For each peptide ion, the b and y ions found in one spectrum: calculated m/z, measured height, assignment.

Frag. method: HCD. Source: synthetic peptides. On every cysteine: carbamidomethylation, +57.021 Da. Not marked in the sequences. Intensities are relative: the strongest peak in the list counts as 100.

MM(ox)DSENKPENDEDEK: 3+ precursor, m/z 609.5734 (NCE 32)
moz: 147.113 | intensity: 28 | ion: y1
moz: 276.155 | intensity: 45 | ion: y2
moz: 279.083 | intensity: 25 | ion: b2
moz: 391.182 | intensity: 8 | ion: y3
moz: 394.110 | intensity: 10 | ion: b3
moz: 481.142 | intensity: 3 | ion: b4
moz: 488.199 | intensity: 23 | ion: y8^2
moz: 520.225 | intensity: 13 | ion: y4
moz: 552.246 | intensity: 7 | ion: y9^2
moz: 609.268 | intensity: 13 | ion: y10^2
moz: 610.185 | intensity: 2 | ion: b5
moz: 635.252 | intensity: 4 | ion: y5
moz: 654.248 | intensity: 3 | ion: b11^2
moz: 673.789 | intensity: 6 | ion: y11^2
moz: 717.305 | intensity: 37 | ion: y12^2
moz: 724.228 | intensity: 1 | ion: b6
moz: 749.295 | intensity: 18 | ion: y6
moz: 774.818 | intensity: 85 | ion: y13^2
moz: 776.282 | intensity: 3 | ion: b13^2
moz: 848.336 | intensity: 41 | ion: y14^2
moz: 878.337 | intensity: 9 | ion: y7
moz: 975.390 | intensity: 100 | ion: y8
moz: 1103.485 | intensity: 6 | ion: y9
moz: 1217.528 | intensity: 5 | ion: y10

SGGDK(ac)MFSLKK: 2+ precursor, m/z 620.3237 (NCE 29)
moz: 145.061 | intensity: 26 | ion: b2
moz: 147.113 | intensity: 43 | ion: y1
moz: 202.082 | intensity: 18 | ion: b3
moz: 275.208 | intensity: 38 | ion: y2
moz: 317.109 | intensity: 28 | ion: b4
moz: 388.292 | intensity: 15 | ion: y3
moz: 462.273 | intensity: 37 | ion: y7^2
moz: 475.324 | intensity: 54 | ion: y4
moz: 487.215 | intensity: 23 | ion: b5
moz: 519.786 | intensity: 27 | ion: y8^2
moz: 548.297 | intensity: 100 | ion: y9^2
moz: 576.808 | intensity: 91 | ion: y10^2
moz: 618.255 | intensity: 17 | ion: b6
moz: 622.392 | intensity: 67 | ion: y5
moz: 753.433 | intensity: 76 | ion: y6
moz: 765.324 | intensity: 13 | ion: b7
moz: 852.356 | intensity: 6 | ion: b8
moz: 923.538 | intensity: 47 | ion: y7
moz: 965.440 | intensity: 8 | ion: b9
moz: 1038.565 | intensity: 18 | ion: y8
moz: 1093.535 | intensity: 5 | ion: b10
moz: 1095.587 | intensity: 21 | ion: y9
moz: 1152.608 | intensity: 3 | ion: y10

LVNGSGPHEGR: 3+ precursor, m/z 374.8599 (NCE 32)
moz: 175.119 | intensity: 15 | ion: y1
moz: 213.160 | intensity: 29 | ion: b2
moz: 232.140 | intensity: 75 | ion: y2
moz: 249.625 | intensity: 44 | ion: y4^2
moz: 298.151 | intensity: 81 | ion: y5^2
moz: 326.662 | intensity: 78 | ion: y6^2
moz: 361.183 | intensity: 100 | ion: y3
moz: 370.178 | intensity: 55 | ion: y7^2
moz: 398.688 | intensity: 60 | ion: y8^2
moz: 455.710 | intensity: 37 | ion: y9^2
moz: 498.242 | intensity: 64 | ion: y4
moz: 595.295 | intensity: 77 | ion: y5
moz: 652.316 | intensity: 97 | ion: y6
moz: 739.348 | intensity: 43 | ion: y7
moz: 796.370 | intensity: 49 | ion: y8
moz: 910.413 | intensity: 15 | ion: y9

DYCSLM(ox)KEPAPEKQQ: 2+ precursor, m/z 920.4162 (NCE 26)
moz: 147.076 | intensity: 31 | ion: y1
moz: 275.135 | intensity: 11 | ion: y2
moz: 403.230 | intensity: 21 | ion: y3
moz: 439.128 | intensity: 12 | ion: b3
moz: 629.325 | intensity: 87 | ion: y5
moz: 639.244 | intensity: 8 | ion: b5
moz: 701.356 | intensity: 20 | ion: y12^2
moz: 781.371 | intensity: 21 | ion: y13^2
moz: 797.415 | intensity: 64 | ion: y7
moz: 847.382 | intensity: 100 | ion: b14^2
moz: 862.903 | intensity: 45 | ion: y14^2
moz: 914.375 | intensity: 7 | ion: b7
moz: 926.458 | intensity: 14 | ion: y8
moz: 1043.417 | intensity: 43 | ion: b8
moz: 1054.553 | intensity: 17 | ion: y9
moz: 1201.588 | intensity: 14 | ion: y10
moz: 1211.507 | intensity: 44 | ion: b10